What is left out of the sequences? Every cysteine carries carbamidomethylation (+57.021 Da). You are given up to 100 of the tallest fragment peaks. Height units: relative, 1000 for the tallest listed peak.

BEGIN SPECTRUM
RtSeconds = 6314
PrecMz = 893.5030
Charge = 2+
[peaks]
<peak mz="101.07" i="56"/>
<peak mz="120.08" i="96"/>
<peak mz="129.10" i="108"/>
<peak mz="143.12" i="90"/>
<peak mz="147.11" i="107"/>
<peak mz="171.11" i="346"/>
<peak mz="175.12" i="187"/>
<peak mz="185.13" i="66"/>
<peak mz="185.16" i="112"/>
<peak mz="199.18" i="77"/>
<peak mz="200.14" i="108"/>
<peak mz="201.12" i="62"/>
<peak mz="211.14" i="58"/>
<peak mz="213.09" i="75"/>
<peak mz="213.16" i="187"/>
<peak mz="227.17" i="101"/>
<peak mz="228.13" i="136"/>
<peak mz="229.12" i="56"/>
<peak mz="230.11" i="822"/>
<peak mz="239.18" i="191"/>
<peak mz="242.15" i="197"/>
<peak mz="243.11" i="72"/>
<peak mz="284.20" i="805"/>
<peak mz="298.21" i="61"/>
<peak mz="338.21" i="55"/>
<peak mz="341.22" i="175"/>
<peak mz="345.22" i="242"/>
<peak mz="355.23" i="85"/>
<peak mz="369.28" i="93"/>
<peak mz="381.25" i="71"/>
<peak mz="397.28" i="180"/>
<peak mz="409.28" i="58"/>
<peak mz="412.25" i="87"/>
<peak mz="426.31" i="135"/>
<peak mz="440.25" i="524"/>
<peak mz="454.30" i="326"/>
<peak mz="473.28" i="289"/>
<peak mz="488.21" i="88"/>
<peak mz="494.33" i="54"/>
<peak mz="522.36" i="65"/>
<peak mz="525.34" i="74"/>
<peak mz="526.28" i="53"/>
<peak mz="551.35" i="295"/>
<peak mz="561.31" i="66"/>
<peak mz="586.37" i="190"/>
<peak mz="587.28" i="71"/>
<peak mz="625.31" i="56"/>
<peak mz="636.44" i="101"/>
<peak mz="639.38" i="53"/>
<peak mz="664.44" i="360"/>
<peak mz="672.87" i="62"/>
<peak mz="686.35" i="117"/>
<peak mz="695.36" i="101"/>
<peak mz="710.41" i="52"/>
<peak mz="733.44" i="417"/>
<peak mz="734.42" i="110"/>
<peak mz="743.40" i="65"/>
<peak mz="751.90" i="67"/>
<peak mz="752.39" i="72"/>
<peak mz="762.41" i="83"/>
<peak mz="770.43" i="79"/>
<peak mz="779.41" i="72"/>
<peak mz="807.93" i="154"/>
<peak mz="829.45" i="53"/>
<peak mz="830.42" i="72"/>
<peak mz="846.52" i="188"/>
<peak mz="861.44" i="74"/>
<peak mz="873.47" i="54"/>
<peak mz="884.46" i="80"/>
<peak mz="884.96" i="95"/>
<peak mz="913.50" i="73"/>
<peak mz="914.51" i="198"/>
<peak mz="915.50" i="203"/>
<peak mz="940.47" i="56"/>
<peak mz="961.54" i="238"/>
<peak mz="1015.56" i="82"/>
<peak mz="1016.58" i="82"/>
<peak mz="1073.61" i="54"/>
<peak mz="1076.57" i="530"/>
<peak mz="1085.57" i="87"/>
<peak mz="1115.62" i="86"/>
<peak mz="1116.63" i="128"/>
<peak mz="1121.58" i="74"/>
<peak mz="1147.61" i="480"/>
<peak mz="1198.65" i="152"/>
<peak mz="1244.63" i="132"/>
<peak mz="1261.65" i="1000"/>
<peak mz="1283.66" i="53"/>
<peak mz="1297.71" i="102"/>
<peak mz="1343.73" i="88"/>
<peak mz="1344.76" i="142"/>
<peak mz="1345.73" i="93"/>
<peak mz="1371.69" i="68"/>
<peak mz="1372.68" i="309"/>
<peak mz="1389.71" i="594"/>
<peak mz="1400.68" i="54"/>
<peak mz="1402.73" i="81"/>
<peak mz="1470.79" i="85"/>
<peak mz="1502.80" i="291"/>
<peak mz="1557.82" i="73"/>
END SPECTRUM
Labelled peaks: imm Q 101.07 | imm F 120.08 | a2 143.12 | b2 171.11 | y1 175.12 | internal-AI 185.13 | internal-IL-CO 199.18 | internal-DI-CO 201.12 | internal-IL 227.17 | internal-DI 229.12 | internal-LQ 242.15 | internal-QN 243.11 | b3 284.20 | internal-AIL 298.21 | y3 345.22 | internal-ILQ 355.23 | a4 369.28 | b4 397.28 | y4 473.28 | b5 525.34 | y5 586.37 | b6 639.38 | y12-H2O²⁺ 686.35 | y12²⁺ 695.36 | b7 710.41 | y6 733.44 | y13²⁺ 751.90 | y7 846.52 | b9 940.47 | y8 961.54 | y9 1076.57 | y10 1147.61 | y11-NH3 1244.63 | y11 1261.65 | y12-NH3 1372.68 | y12 1389.71 | y13 1502.80
Sequences that fit:
1. VAILQNADDIFIQGLR, 90%
Mods: none | Intensity explained: 51% | Measured neutral mass: 1784.991 Da | Residues whose order the peaks leave open: V1-A2, G14-L15

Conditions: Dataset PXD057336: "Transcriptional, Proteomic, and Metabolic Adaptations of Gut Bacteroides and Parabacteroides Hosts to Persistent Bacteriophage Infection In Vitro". Enzymatic digestion was performed using trypsin. MS2 spectra: HCD, acquired on Orbitrap Exploris 480.